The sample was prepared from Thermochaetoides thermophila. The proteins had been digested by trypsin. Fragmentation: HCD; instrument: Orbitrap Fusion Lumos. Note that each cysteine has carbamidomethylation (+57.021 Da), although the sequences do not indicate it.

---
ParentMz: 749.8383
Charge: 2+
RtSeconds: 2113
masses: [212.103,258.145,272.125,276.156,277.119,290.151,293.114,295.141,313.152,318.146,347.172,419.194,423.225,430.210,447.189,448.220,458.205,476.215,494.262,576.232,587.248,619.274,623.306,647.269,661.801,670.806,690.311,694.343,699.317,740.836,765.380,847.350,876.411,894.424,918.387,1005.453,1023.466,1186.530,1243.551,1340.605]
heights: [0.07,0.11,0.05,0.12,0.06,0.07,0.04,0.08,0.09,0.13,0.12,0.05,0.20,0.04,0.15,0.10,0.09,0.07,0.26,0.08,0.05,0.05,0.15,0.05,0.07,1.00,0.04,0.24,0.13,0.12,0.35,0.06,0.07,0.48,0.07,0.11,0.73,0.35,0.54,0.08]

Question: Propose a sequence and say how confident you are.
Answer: TGPGYEEAAEAFEK [0.99]

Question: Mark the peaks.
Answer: 276.156 = y2 | 423.225 = y3 | 494.262 = y4 | 623.306 = y5 | 694.343 = y6 | 765.380 = y7 | 894.424 = y8 | 1023.466 = y9 | 1186.530 = y10 | 1243.551 = y11 | 1340.605 = y12 | 670.806 = y12++ | 699.317 = y13++ | 313.152 = b4 | 476.215 = b5 | 258.145 = y2-H2O | 876.411 = y8-H2O | 1005.453 = y9-H2O | 661.801 = y12-H2O++ | 690.311 = y13-H2O++ | 295.141 = b4-H2O | 458.205 = b5-H2O | 587.248 = b6-H2O | 448.220 = a5 | 740.836 = precursor-H2O++ | 212.103 = int. GPG | 272.125 = int. EAA | 277.119 = int. FE | 293.114 = int. YE | 318.146 = int. PGY | 419.194 = int. AEAF | 447.189 = int. PGYE | 576.232 = int. PGYEE | 647.269 = int. PGYEEA

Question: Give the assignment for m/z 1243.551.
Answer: mz=1243.551; ion=y11; description=the last 11 residues (GYEEAAEAFEK), charge 1+

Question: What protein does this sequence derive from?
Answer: Mitochondrial import receptor subunit-like protein (CTHT_0062880, G0SE88, Chaetomium thermophilum), residues 310 to 323.